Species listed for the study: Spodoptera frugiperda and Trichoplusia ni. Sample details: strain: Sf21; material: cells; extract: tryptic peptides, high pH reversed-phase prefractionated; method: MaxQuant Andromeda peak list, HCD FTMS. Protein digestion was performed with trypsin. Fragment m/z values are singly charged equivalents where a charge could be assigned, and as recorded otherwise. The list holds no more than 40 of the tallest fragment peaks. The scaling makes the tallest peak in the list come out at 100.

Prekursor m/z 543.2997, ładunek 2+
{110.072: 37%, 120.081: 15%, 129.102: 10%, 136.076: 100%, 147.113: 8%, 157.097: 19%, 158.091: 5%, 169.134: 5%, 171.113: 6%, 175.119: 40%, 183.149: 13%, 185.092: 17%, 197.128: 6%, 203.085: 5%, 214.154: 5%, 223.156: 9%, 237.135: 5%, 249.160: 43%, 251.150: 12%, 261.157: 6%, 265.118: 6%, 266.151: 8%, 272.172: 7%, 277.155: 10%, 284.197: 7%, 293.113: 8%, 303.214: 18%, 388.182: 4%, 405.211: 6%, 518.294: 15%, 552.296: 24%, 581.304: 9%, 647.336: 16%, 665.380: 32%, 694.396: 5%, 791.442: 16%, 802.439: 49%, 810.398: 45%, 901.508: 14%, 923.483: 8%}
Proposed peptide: SPVHLFMVR - very high, 99%
Chemical formula: C50H80N14O11S | Calculated monoisotopic mass: 1084.5852 Da | Precursor error: -0.3 ppm | Explained intensity: 39% | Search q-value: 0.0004 | Order not fixed by the main ion series: S1-P2, F6-V8
Marked peaks:
110.07 → immonium H
120.08 → immonium F
157.10 → a2
158.09 → y1-17
175.12 → y1
185.09 → b2
266.15 → b3-18
552.30 → y4
665.38 → y5
802.44 → y6
901.51 → y7